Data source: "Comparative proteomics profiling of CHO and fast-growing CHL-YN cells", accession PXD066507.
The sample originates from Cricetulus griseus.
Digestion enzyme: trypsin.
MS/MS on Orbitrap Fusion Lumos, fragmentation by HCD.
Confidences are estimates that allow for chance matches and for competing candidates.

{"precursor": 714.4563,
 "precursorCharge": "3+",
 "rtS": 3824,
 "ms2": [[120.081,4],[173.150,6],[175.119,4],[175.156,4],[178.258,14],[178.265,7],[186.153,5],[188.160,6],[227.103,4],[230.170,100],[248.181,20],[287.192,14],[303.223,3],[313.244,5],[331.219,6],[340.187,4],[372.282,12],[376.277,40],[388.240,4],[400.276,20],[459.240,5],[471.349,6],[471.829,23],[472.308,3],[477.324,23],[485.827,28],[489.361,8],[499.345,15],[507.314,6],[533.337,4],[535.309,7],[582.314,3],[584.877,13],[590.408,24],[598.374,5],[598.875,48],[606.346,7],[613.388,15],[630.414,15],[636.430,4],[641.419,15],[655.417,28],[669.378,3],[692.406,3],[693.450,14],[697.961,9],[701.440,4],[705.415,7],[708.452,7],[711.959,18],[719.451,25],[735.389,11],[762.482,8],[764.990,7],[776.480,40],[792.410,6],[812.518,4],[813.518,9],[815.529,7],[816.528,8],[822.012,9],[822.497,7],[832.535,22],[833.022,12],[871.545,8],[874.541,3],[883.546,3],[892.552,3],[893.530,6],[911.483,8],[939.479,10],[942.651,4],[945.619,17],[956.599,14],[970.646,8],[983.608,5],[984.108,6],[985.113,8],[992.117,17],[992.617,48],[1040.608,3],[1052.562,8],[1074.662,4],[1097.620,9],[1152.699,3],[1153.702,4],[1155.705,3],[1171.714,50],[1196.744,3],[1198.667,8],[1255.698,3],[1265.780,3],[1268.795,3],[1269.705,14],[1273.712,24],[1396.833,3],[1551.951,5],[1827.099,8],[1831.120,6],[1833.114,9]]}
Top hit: [+229.1629]-GLVNK[+229.1629]PELLELTK[+229.1629]
P(correct): 0.99
Modified residues: a TMT 6/10/11-plex tag on the N-terminus, a TMT 6/10/11-plex tag on K5 and a TMT 6/10/11-plex tag on K13; Molecular formula: C90[13C]12H176N19[15N]3O26; Calculated monoisotopic mass: 2140.3440 Da
Annotated peaks: 227.103 [internal PE] | 230.170 [tag ion] | 287.192 [b1] | 340.187 [internal PEL] | 372.282 [a2] | 376.277 [y1] | 400.276 [b2] | 471.349 [a3] | 472.308 [internal NK[+229.1629]] | 477.324 [y2] | 485.827 [b5(2+)] | 499.345 [b3] | 582.314 [internal PELLE] | 590.408 [y3] | 598.875 [b7(2+)] | 613.388 [b4] | 655.417 [b8(2+)] | 701.440 [y4-H2O] | 708.452 [p-H2O(3+)] | 711.959 [b9(2+)] | 719.451 [y4] | 764.990 [y9(2+)] | 776.480 [b10(2+)] | 822.012 [y10(2+)] | 832.535 [y5] | 833.022 [b11(2+)] | 871.545 [y11(2+)] | 874.541 [b12-H2O(2+)] | 883.546 [b12(2+)] | 942.651 [a5] | 945.619 [y6] | 970.646 [b5] | 1074.662 [y7] | 1153.702 [y8-H2O] | 1171.714 [y8] | 1196.744 [b7] | 1551.951 [b10]